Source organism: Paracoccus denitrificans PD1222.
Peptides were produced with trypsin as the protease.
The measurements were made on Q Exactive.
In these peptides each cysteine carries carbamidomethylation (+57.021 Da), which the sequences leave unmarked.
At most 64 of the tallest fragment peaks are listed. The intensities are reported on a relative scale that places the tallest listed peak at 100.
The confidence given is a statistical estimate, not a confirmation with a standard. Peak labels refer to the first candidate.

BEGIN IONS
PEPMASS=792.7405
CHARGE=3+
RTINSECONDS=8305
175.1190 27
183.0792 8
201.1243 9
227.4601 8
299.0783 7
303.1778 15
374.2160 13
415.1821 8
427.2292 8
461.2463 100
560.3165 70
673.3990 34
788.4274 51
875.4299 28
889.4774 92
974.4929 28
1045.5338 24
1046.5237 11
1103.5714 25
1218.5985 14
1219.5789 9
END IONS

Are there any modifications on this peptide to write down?
None to report.

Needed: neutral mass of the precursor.
The neutral mass is 2375.200 Da, from (m/z − 1.00728) × 3.

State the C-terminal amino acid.
R, that is, arginine.

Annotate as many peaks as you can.
461.25 y4, 889.48 y8, 560.32 y5, 788.43 y7, 673.40 y6, 974.49 b11, 875.43 b10, 175.12 y1, 1103.57 y10, 1045.53 b12, 303.18 y2, 1218.60 y11, 374.22 y3, 201.12 internal-VT, 415.18 internal-ALDD, 427.23 b6

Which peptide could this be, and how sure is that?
{"GAAGGLEGYVVALDDVTDLVSAQR": "almost certain, 99%"}

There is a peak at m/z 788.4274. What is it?
The signal at m/z 788.4274 corresponds to y7, namely the last 7 residues (DLVSAQR), charge 1+.

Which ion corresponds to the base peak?
mz=461.2463; ion=y4; description=the last 4 residues (SAQR), charge 1+